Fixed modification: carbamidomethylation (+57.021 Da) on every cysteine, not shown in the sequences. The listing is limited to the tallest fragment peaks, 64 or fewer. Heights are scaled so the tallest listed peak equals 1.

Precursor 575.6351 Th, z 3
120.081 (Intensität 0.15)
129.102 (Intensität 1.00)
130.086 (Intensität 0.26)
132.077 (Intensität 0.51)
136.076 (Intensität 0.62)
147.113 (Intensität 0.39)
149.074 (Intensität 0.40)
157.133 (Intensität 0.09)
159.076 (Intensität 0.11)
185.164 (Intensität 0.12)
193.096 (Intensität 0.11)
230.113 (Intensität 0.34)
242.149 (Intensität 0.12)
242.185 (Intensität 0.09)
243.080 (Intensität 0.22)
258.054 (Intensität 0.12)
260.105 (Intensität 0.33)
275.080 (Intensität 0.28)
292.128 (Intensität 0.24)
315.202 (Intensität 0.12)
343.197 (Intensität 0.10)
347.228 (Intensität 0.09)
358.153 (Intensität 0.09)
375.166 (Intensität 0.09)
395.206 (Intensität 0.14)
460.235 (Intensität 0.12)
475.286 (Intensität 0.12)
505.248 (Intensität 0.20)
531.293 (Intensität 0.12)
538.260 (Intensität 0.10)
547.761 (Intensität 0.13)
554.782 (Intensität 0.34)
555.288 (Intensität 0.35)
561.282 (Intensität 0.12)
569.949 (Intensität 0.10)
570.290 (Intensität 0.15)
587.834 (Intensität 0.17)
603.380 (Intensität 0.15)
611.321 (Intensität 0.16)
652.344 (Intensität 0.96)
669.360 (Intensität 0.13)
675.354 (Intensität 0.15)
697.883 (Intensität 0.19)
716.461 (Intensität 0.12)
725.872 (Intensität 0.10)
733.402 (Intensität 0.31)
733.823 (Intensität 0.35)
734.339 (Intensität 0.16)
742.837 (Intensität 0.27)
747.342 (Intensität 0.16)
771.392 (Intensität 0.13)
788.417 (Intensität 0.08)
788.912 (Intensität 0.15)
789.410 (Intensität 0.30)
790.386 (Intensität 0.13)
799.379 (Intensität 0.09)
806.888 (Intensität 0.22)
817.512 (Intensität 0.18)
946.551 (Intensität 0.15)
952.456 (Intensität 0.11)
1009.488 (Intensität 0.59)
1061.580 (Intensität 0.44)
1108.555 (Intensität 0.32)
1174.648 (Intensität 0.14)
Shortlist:
- MQAGYIDETLKQSLK, 99%
Chemical formula: C75H125N19O25S
Monoisotopic mass: 1723.8815 Da
Mass error: +1.2 ppm
Matched intensity: 39%
Backbone bonds with an ion: 12 of 14
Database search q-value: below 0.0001
Protein match: Acetyl-coenzyme A carboxylase carboxyl transferase subunit alpha (accA, A0ABM5LZV7)
Residues: 277-291
Organism: Bacillus atrophaeus
Observed mass: 1723.883 Da
Marked peaks:
120.081 (Intensität 0.15) [unknown]
129.102 (Intensität 1.00) [y1-H2O]
130.086 (Intensität 0.26) [y1-NH3]
132.077 (Intensität 0.51) [unknown]
136.076 (Intensität 0.62) [imm Y]
147.113 (Intensität 0.39) [y1]
149.074 (Intensität 0.40) [unknown]
157.133 (Intensität 0.09) [unknown]
159.076 (Intensität 0.11) [unknown]
185.164 (Intensität 0.12) [unknown]
193.096 (Intensität 0.11) [unknown]
230.113 (Intensität 0.34) [unknown]
242.149 (Intensität 0.12) [unknown]
242.185 (Intensität 0.09) [y2-H2O]
243.080 (Intensität 0.22) [b2-NH3]
258.054 (Intensität 0.12) [unknown]
260.105 (Intensität 0.33) [b2]
275.080 (Intensität 0.28) [unknown]
292.128 (Intensität 0.24) [internal AGY]
315.202 (Intensität 0.12) [unknown]
343.197 (Intensität 0.10) [unknown]
347.228 (Intensität 0.09) [y3]
358.153 (Intensität 0.09) [unknown]
375.166 (Intensität 0.09) [unknown]
395.206 (Intensität 0.14) [unknown]
460.235 (Intensität 0.12) [unknown]
475.286 (Intensität 0.12) [y4]
505.248 (Intensität 0.20) [unknown]
531.293 (Intensität 0.12) [y9++]
538.260 (Intensität 0.10) [unknown]
547.761 (Intensität 0.13) [unknown]
554.782 (Intensität 0.34) [unknown]
555.288 (Intensität 0.35) [unknown]
561.282 (Intensität 0.12) [unknown]
569.949 (Intensität 0.10) [unknown]
570.290 (Intensität 0.15) [unknown]
587.834 (Intensität 0.17) [y10++]
603.380 (Intensität 0.15) [y5]
611.321 (Intensität 0.16) [unknown]
652.344 (Intensität 0.96) [unknown]
669.360 (Intensität 0.13) [y11++]
675.354 (Intensität 0.15) [unknown]
697.883 (Intensität 0.19) [y12++]
716.461 (Intensität 0.12) [y6]
725.872 (Intensität 0.10) [unknown]
733.402 (Intensität 0.31) [y13++]
733.823 (Intensität 0.35) [unknown]
734.339 (Intensität 0.16) [unknown]
742.837 (Intensität 0.27) [unknown]
747.342 (Intensität 0.16) [unknown]
771.392 (Intensität 0.13) [unknown]
788.417 (Intensität 0.08) [y14-H2O++]
788.912 (Intensität 0.15) [y14-NH3++]
789.410 (Intensität 0.30) [unknown]
790.386 (Intensität 0.13) [unknown]
799.379 (Intensität 0.09) [unknown]
806.888 (Intensität 0.22) [unknown]
817.512 (Intensität 0.18) [y7]
946.551 (Intensität 0.15) [y8]
952.456 (Intensität 0.11) [unknown]
1009.488 (Intensität 0.59) [unknown]
1061.580 (Intensität 0.44) [y9]
1108.555 (Intensität 0.32) [unknown]
1174.648 (Intensität 0.14) [unknown]
Probable second peptide in the scan: NCTGAIVGYHPFGGFK (3+, m/z 575.61): b2 = 275.080, y5 = 555.288, y6 = 652.344, y9 = 1009.488, y10 = 1108.555

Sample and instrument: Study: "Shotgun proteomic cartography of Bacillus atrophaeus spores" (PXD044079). The sample originates from Bacillus atrophaeus ATCC 9372. Sample details: strain: ATCC 9372; material: spores; extract: SDS-PAGE single band, trypsin digest. Protease for the digest: trypsin. Note that the instrument was Q Exactive HF.